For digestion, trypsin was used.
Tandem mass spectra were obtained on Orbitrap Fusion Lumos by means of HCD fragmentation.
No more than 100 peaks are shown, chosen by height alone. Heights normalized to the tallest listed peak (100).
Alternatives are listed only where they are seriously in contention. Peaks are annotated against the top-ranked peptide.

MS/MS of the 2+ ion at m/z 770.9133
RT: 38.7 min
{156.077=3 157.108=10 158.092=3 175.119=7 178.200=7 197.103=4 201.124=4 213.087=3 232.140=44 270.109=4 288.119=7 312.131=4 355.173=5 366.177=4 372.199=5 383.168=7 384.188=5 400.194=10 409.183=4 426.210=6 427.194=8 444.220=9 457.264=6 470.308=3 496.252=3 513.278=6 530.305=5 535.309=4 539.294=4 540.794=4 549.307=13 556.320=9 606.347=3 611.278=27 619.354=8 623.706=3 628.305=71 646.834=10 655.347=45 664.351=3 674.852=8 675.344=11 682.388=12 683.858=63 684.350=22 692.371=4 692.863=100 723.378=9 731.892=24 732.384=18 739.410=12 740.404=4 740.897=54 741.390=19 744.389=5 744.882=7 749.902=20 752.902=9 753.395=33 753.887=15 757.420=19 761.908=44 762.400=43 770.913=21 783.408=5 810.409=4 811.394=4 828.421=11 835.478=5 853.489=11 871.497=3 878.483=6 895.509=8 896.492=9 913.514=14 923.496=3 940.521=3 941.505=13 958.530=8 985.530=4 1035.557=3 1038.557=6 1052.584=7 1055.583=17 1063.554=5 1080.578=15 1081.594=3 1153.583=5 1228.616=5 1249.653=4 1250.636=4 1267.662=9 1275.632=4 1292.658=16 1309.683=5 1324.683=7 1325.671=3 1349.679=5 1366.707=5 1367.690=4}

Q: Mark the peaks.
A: 175.119: y1 | 232.140: y2 | 444.220: y4 | 913.514: y8 | 457.264: y8^2+ | 664.351: y12^2+ | 692.863: y13^2+ | 400.194: b4 | 513.278: b5 | 628.305: b6 | 741.390: b7 | 828.421: b8 | 941.505: b9 | 549.307: b10^2+ | 1309.683: b12 | 655.347: b12^2+ | 1366.707: b13 | 683.858: b13^2+ | 157.108: y1-H2O | 158.092: y1-NH3 | 426.210: y4-H2O | 427.194: y4-NH3 | 783.408: y7-NH3 | 895.509: y8-H2O | 896.492: y8-NH3 | 1367.690: y13-NH3 | 684.350: y13-NH3^2+ | 197.103: b2-NH3 | 383.168: b4-NH3 | 496.252: b5-NH3 | 611.278: b6-NH3 | 723.378: b7-H2O | 810.409: b8-H2O | 811.394: b8-NH3 | 923.496: b9-H2O | 1080.578: b10-NH3 | 540.794: b10-NH3^2+ | 1292.658: b12-NH3 | 646.834: b12-NH3^2+ | 1349.679: b13-NH3 | 674.852: b13-H2O^2+ | 675.344: b13-NH3^2+ | 372.199: a4 | 761.908: precursor-H2O^2+ | 762.400: precursor-NH3^2+ | 770.913: precursor^2+ | 201.124: IS internal | 213.087: PD internal | 270.109: PDG internal | 470.308: ISLR internal

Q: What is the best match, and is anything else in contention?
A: RGGELDISLRPDGR - 0.99

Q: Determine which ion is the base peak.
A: mz=692.863; ion=y13^2+; description=the last 13 residues (GGELDISLRPDGR), charge 2+

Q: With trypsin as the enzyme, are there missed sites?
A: 1, after R1.

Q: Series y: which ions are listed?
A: y1, y2, y4, y8, y12 and y13.